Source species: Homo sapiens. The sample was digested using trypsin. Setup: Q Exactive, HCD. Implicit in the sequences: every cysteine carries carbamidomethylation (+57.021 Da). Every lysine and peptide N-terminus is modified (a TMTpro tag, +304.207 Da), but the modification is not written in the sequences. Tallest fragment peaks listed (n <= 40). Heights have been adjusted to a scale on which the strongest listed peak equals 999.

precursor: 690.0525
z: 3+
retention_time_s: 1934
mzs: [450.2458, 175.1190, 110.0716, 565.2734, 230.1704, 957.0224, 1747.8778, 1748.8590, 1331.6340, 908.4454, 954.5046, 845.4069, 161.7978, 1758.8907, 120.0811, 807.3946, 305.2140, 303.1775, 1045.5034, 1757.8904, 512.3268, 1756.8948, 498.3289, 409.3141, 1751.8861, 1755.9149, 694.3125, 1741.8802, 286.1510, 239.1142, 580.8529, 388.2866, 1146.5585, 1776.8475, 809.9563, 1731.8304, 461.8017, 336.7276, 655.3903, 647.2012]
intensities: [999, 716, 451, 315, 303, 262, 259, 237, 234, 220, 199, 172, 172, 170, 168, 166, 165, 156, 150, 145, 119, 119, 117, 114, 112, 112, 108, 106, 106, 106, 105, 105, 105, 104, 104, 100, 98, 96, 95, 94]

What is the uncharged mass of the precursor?
2067.136 Da, which is the difference m/z − 1.00728 multiplied by 3.

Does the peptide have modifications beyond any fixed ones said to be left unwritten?
No, there is none to report.

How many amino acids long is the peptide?
It has 12 residues.

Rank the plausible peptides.
KGQTHTLEDFQR (very strong)

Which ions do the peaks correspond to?
- imm(H), 110.0716
- imm(F), 120.0811
- y1, 175.1190
- int TH, 239.1142
- y2-NH3, 286.1510
- y2, 303.1775
- cleaved tag, 305.2140
- y3, 450.2458
- b3++, 461.8017
- b4++, 512.3268
- y4, 565.2734
- b5++, 580.8529
- y5, 694.3125
- y6, 807.3946
- b9++, 809.9563
- y7, 908.4454
- y8, 1045.5034
- y9, 1146.5585
- y11, 1331.6340

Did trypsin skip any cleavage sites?
It contains 1, located after K1.